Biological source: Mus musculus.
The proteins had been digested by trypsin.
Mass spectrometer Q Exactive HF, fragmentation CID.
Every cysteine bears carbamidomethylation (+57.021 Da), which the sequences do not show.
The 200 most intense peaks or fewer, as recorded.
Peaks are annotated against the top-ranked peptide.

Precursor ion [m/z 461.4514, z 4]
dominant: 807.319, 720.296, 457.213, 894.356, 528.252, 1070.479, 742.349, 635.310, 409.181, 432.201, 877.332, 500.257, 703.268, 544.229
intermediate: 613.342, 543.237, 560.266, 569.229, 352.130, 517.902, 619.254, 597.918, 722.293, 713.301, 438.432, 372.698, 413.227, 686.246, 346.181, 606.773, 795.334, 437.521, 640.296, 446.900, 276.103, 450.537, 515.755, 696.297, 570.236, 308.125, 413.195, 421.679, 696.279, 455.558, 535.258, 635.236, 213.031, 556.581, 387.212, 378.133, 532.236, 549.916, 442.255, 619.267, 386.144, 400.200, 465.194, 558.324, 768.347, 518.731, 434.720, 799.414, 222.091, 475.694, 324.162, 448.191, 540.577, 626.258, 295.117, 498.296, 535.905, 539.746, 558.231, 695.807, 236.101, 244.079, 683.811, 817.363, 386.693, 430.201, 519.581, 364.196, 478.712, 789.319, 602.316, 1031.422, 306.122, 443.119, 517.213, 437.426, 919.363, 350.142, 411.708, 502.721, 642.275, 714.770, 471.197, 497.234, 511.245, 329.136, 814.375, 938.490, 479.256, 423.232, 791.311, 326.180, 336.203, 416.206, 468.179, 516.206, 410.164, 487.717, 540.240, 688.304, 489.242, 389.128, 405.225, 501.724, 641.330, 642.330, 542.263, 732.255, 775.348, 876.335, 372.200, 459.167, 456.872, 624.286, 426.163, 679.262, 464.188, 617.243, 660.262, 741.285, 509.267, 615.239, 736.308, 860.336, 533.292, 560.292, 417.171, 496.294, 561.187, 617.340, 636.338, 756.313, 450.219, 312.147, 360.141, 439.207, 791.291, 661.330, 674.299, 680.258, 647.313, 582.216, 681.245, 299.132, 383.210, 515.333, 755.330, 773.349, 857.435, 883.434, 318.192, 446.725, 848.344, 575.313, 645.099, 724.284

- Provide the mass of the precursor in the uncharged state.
  1841.776 Da, obtained as 4 × (m/z − 1.00728).

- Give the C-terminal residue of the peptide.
  Cysteine (C).

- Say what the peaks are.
  276.103: y2
336.203: internal HVV
352.130: y5-NH3(2+)
423.232: internal SHVV
432.201: y3
459.167: b4-H2O
471.197: b12(3+)
516.206: y8(2+)
518.731: b9(2+)
543.237: y4-NH3
560.266: y4
606.773: y10-NH3(2+)
642.275: b11(2+)
683.811: y11(2+)
696.279: b6-NH3
703.268: y5-NH3
713.301: b6
720.296: y5
775.348: b13-H2O(2+)
789.319: y6-H2O
795.334: b7-NH3
807.319: y6
876.335: y7-H2O
877.332: y7-NH3
894.356: y7
1031.422: y8

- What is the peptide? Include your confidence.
  1) CQTSHVVHSSCQRPC (confident)

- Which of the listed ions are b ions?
  b6, b9, b11 and b12.

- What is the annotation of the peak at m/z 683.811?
  The ion observed at m/z 683.811 is y11(2+). It represents the last 11 residues (HVVHSSCQRPC), charge 2+.

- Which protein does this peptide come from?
  Keratin-associated protein (Krtap13-22, Q9D6S9), residues 65 to 79 (other genes whose proteins hold it: 1).

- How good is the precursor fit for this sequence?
  Taking 461.4503 as the calculated m/z, the error equals +2.5 ppm.